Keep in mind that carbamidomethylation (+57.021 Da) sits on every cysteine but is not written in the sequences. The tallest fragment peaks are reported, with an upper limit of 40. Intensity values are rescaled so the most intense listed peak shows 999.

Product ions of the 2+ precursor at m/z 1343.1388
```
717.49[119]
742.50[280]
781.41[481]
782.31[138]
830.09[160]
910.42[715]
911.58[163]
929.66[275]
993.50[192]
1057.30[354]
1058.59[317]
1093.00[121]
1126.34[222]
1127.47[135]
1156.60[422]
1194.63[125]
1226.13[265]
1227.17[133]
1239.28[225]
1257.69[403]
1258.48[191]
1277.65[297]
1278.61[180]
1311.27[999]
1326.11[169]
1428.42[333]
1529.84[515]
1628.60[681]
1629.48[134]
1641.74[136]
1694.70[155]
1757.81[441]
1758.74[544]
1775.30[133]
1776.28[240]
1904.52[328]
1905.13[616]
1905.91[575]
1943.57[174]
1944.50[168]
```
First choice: AYHEQLSVSEISNAVFEPASM(ox)MTK - possible; or AYHEQLSVSEISNAVFEPASMM(ox)TK - possible
From protein: Tubulin alpha chain (TB927.1.2340, Q4GYY5); Location: 281-304; Organism: Trypanosoma brucei; Neutral mass: 2684.263 Da
Identified fragments under the best match: 781.41 -> y7; 910.42 -> y8; 1057.30 -> y9; 1156.60 -> y10; 1428.42 -> y13; 1757.81 -> y16; 1093.00 -> y20++; 1226.13 -> y22++; 742.50 -> b6; 1257.69 -> b11; 1529.84 -> b14; 1628.60 -> b15; 1905.13 -> b17; 782.31 -> y7 isotope; 1629.48 -> b15 isotope

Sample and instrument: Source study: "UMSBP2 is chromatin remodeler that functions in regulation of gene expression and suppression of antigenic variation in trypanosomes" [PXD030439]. Sample organism: Trypanosoma brucei. Experimental condition: material: cell lysate; treatment: affinity pull-down with TbUMSBP2 bait; extract: high-salt eluate, SDS-PAGE gel band, tryptic digest. The digest was prepared with trypsin. The spectra come from LTQ Orbitrap, and fragmentation was by CID. Fragment masses are of low resolution, good to about 0.5 m/z.